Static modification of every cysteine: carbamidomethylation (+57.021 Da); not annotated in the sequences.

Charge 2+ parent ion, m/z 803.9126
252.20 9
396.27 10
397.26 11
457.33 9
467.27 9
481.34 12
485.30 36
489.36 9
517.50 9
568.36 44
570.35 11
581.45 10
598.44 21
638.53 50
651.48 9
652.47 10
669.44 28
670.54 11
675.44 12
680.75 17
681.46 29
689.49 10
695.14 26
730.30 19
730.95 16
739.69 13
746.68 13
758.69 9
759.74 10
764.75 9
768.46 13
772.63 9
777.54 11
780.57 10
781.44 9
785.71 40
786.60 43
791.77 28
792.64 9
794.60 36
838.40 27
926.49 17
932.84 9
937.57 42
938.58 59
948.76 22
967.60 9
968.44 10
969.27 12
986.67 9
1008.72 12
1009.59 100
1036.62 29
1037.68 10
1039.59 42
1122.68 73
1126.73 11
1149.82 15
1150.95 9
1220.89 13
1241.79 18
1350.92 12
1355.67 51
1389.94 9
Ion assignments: 252.20 -> y2 +PK[Label:13C(6)15N(2)]; 481.34 -> y4 +DN; 568.36 -> y5 +S; 681.46 -> y6 +I; 938.58 -> y8 +EQ; 1009.59 -> y9 +A; 1122.68 -> y10 +I; 1350.92 -> y12 +DI; 485.30 -> b5; 598.44 -> b6 +I; 669.44 -> b7 +A; 926.49 -> b9 +EQ; 1039.59 -> b10 +I; 1126.73 -> b11 +S; 1241.79 -> b12 +D; 1355.67 -> b13 +N; 467.27 -> b5-H2O; 581.45 -> b6-NH3; 651.48 -> b7-H2O; 652.47 -> b7-NH3; 780.57 -> b8-H2O; 457.33 -> a5; 570.35 -> a6; 794.60 -> precursor-H2O^2+; 670.54 -> b7 iso1
Candidates: {"GAQDIIAEQISDNPK[Label:13C(6)15N(2)]": "99%"}
Monoisotopic mass: 1605.8090 Da; Bonds covered: 9 of 14; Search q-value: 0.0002; Protein: S1 RNA binding domain protein (NWMN_1969, A0A0H3KHW5); Measured neutral mass: 1605.811 Da

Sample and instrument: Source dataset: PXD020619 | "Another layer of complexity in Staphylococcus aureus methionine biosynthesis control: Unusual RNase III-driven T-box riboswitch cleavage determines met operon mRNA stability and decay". Taxon: Staphylococcus aureus subsp. aureus str. Newman. Proteins were proteolysed with trypsin. MS/MS fragmentation: CID. The fragment scans are low resolution (about ±0.5 m/z).